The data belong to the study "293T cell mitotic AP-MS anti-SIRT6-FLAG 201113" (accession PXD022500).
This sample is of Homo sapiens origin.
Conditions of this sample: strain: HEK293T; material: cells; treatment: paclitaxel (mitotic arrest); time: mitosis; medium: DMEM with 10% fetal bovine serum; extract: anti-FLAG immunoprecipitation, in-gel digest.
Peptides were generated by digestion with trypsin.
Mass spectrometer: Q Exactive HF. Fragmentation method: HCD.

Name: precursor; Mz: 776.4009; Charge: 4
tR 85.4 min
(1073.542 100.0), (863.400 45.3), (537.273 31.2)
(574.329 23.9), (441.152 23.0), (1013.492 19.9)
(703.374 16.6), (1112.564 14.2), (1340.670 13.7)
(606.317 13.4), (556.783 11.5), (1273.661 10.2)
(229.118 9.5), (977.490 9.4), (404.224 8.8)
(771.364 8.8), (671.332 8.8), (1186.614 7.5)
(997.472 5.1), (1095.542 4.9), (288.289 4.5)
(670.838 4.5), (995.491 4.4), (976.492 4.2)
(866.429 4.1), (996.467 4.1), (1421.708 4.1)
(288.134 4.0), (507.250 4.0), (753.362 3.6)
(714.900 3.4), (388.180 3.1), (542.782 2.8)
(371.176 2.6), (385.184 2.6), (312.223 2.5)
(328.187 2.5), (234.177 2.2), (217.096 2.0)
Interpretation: VSNSPSQAIEVVELASAFSLPIC(cam)EGLTQR
ID confidence: 90%
Modified residues: carbamidomethylation on C23; Calculated monoisotopic mass: 3101.5703 Da; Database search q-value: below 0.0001; From protein: Small ribosomal subunit protein mS39 (PTCD3, Q96EY7); Precursor neutral mass: 3101.574 Da; Residues whose order the peaks leave open: V1-S4, P5-A8, I9-E10, V12-E13, L14-F18, G25-L26, T27-R29
Matched peaks:
internal EV	229.118
internal EVV	328.187
internal PIC(cam)	371.176
b4	388.180
y3	404.224
y9++	537.273
y5	574.329
y6	703.374
b8-H2O	753.362
b8	771.364
y7	863.400
b9-H2O	866.429
y8	976.492
b10-H2O	995.491
b10-NH3	996.467
b10-NH3 isotope	997.472
b10	1013.492
y9	1073.542
b11-NH3	1095.542
b11	1112.564
y10	1186.614
y11	1273.661
b13	1340.670